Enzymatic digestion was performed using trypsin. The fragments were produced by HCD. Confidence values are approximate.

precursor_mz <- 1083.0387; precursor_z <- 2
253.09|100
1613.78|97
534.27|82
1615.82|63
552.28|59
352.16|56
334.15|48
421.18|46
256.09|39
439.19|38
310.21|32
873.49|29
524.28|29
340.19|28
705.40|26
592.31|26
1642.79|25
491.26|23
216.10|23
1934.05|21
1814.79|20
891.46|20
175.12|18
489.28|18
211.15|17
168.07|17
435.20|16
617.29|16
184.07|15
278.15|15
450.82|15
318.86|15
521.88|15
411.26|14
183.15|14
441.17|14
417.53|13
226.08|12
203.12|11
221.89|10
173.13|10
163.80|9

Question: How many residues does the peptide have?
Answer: It contains 18 residues.

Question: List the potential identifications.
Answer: HDVSLPLENYYELTNVMK
ID confidence: 0.99

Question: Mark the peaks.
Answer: 183.15 = internal-LP-CO, 211.15 = internal-LP, 216.10 = internal-TN, 253.09 = b_2, 278.15 = y_2, 334.15 = b_3-H2O, 340.19 = internal-PLE, 352.16 = b_3, 411.26 = internal-SLPL, 421.18 = b_4-H2O, 439.19 = b_4, 441.17 = internal-NYY, 491.26 = y_4, 524.28 = a_5, 534.27 = b_5-H2O, 552.28 = b_5, 592.31 = y_5, 617.29 = internal-PLENY, 705.40 = y_6, 891.46 = b_8, 1613.78 = y_13

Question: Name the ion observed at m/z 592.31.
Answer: At m/z 592.31 the ion is y_5, which denotes the last 5 residues (TNVMK), charge 1+.